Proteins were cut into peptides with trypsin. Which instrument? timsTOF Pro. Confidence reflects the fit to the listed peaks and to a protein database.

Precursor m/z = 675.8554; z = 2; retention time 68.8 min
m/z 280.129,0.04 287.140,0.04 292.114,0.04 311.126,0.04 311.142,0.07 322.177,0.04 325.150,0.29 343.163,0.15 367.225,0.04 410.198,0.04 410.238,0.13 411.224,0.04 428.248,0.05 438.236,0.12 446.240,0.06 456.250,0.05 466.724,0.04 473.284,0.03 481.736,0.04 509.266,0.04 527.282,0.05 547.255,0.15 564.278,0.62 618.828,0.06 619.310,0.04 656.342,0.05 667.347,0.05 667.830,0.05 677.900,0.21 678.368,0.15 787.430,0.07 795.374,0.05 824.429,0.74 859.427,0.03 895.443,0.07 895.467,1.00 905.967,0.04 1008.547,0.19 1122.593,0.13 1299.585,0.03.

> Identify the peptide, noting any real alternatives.
EVNIAFLPYER, 0.99

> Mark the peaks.
895.467 y7, 824.429 y6, 564.278 y4, 325.150 b3-H2O, 1008.547 y8, 343.163 b3, 547.255 y4-NH3, 1122.593 y9, 438.236 b4-H2O, 787.430 b7, 446.240 internal NIAF, 656.342 b6-H2O, 667.347 precursor-NH3^2+, 428.248 a4, 527.282 b5, 456.250 b4, 509.266 b5-H2O

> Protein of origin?
Uncharacterized protein (XAT740_LOCUS141, A0A813P6D3, Adineta ricciae), residues 138 to 148 (other genes whose proteins hold it: 10).

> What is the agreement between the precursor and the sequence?
The theoretical value, m/z 675.8563, yields a relative error of -1.3 ppm.

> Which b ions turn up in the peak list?
b3, b4, b5 and b7.